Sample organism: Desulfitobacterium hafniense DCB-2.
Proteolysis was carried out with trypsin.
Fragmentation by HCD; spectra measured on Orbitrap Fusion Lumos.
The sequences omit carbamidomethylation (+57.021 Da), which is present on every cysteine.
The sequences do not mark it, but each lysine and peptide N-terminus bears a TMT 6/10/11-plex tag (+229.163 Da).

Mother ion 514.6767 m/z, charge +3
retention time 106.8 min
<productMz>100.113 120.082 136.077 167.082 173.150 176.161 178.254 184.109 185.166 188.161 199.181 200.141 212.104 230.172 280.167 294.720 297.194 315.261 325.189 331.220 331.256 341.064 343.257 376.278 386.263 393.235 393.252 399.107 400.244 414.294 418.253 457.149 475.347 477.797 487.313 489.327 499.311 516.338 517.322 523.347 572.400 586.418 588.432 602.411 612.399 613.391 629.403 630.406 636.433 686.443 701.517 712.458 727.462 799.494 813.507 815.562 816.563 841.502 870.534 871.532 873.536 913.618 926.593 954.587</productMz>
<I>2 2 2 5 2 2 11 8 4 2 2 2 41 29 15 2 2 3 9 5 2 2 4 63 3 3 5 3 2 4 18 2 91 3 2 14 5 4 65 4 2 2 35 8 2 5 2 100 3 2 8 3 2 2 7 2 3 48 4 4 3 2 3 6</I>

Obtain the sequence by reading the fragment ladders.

Precursor: m/z 514.6767; charge: 3+; neutral mass: 1541.008 Da.

Start at 19.018 (water plus a proton) and follow the y series from the C-terminus:
y1 376.278: +357.260 = K(+229.16)
y2 475.347: +99.069 = V
y3 588.432: +113.085 = L/I
y4 701.517: +113.085 = L/I
y5 815.562: +114.045 = N
What remains between the final y ion and the whole peptide (MH+)? 726.45 = unidentified residues

The b ions, taken from the N-terminus, build up from a proton (1.007):
b1 331.220: +330.213 = T with the terminal +229.16
b2 418.253: +87.033 = S
b3 517.322: +99.069 = V
b4 630.406: +113.084 = L/I
b5 727.462: +97.056 = P
b6 841.502: +114.040 = N
b7 954.587: +113.085 = L/I
Final b -> MH+ less water: 569.42 = unidentified residues

The peptide in the match is TSVLPNLLVK, at 1540.996 Da by calculation. Telling L from I takes more than these masses.

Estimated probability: 0.99
Interpreted peaks: 376.278 = y1, 475.347 = y2, 588.432 = y3, 294.720 = y3++, 701.517 = y4, 815.562 = y5, 331.220 = b1, 418.253 = b2, 517.322 = b3, 630.406 = b4, 727.462 = b5, 841.502 = b6, 954.587 = b7, 400.244 = b2-H2O, 499.311 = b3-H2O, 612.399 = b4-H2O, 489.327 = a3, 602.411 = a4, 813.507 = a6, 926.593 = a7, 184.109 = internal PN-CO, 212.104 = internal PN, 325.189 = internal LPN, 230.172 = cleaved tag